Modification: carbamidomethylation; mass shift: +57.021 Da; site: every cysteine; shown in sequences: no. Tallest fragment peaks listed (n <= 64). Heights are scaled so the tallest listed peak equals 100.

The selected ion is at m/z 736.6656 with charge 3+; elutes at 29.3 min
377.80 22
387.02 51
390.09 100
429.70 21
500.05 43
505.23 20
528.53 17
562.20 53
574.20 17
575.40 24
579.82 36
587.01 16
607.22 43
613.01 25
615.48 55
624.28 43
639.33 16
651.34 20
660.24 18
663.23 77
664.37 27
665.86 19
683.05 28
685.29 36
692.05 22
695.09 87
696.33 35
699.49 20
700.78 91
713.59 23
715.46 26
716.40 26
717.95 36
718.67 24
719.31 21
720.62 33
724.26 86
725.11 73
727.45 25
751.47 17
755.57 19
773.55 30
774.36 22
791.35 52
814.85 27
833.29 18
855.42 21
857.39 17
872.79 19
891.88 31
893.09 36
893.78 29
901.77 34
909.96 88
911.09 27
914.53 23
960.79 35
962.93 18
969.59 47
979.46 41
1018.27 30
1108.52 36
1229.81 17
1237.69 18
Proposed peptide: RDDLGKGDNEESTQTGN(+0.98)AGSR, firm, 99%
Formula: C84H138N30O40 | Theoretical neutral mass: 2206.9687 Da | Mass error: +2.9 ppm | Explained intensity: 36% | Bonds covered: 11 of 20 | Residues whose order the peaks leave open: R1-D3, G5-K6, G7-D8, N9-E10, S12-T13, A18-R21
What each peak is: 387.02 [b(3)], 390.09 [y(4)], 500.05 [b(4)], 505.23 [y(5)], 562.20 [y(6)], 607.22 [b(17)(3+)], 615.48 [b(11)(2+)], 663.23 [y(7)], 664.37 [y(7) iso1], 685.29 [b(6)], 773.55 [b(14)(2+)], 791.35 [y(8)], 814.85 [b(15)-H2O(2+)], 857.39 [b(8)], 909.96 [b(17)(2+)], 979.46 [y(10)], 1108.52 [y(11)]

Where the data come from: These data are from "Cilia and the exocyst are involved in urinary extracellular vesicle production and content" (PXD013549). The biological source of the sample is Canis lupus familiaris. Recorded for this sample: strain: MDCK; material: extracellular vesicles from conditioned medium; medium: MEM with 5% exosome-depleted FBS; extract: ultracentrifugation pellet, tryptic digest. Proteins were digested with trypsin. Run on LTQ Orbitrap Elite. Low-resolution MS/MS; allow 0.5 m/z on fragment masses.